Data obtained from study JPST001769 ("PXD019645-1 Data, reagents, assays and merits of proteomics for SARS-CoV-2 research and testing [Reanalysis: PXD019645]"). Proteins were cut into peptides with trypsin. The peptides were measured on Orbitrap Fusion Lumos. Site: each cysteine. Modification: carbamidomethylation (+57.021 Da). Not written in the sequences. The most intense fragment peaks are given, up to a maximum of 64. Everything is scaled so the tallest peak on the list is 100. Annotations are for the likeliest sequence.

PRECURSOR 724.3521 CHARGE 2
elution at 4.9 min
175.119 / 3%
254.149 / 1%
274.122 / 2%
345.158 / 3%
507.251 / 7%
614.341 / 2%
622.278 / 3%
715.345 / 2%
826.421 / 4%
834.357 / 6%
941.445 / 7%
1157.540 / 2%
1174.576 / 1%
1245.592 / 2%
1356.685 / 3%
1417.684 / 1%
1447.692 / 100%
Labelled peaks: 175.119 y1; 274.122 b2; 345.158 b3; 507.251 y5; 614.341 b5; 622.278 y6; 715.345 p-H2O^2; 826.421 b7; 834.357 y8; 941.445 b8; 1174.576 y11; 1447.692 p
Candidates, best first:
1. LCALRPDDSSSAR - 0.99
Intensity explained: 94%
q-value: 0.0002
Order not fixed by the main ion series: L1-C2, L4-R5, P6-D7, S9-A12